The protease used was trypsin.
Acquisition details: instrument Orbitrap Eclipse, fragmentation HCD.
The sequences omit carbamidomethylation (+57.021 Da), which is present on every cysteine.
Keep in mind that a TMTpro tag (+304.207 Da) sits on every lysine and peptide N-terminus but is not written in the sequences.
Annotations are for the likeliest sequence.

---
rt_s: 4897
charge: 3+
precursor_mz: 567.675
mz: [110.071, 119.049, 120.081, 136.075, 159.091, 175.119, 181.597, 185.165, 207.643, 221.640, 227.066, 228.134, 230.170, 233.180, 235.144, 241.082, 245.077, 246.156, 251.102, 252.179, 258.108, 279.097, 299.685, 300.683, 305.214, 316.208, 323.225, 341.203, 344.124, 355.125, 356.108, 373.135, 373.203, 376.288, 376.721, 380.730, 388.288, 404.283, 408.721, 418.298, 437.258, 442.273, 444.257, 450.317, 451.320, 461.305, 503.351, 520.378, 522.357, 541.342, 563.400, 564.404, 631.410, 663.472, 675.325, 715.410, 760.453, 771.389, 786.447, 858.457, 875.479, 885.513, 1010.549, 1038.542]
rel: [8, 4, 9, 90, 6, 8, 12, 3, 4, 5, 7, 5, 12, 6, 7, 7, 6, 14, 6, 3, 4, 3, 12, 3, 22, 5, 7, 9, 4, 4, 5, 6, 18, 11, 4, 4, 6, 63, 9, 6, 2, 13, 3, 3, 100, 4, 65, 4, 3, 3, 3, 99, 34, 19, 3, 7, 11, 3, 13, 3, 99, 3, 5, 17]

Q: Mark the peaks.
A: 451.320 y1 +K, 564.404 y2 +L, 663.472 y3 +V, 404.283 b1 +V, 503.351 b2 +V, 631.410 b3 +Q, 760.453 b4 +E, 875.479 b5 +D, 1038.542 b6 +Y, 858.457 b5-NH3, 376.288 a1, 1010.549 a6, 227.066 internal ED-H2O, 228.134 internal VQ, 245.077 internal ED, 251.102 internal DY-CO, 258.108 internal QE, 279.097 internal DY, 355.125 internal QED-H2O, 373.135 internal QED, 136.075 Imm-Y, 305.214 intact tag

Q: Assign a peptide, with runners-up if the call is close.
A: VVQEDYVLK (near certain)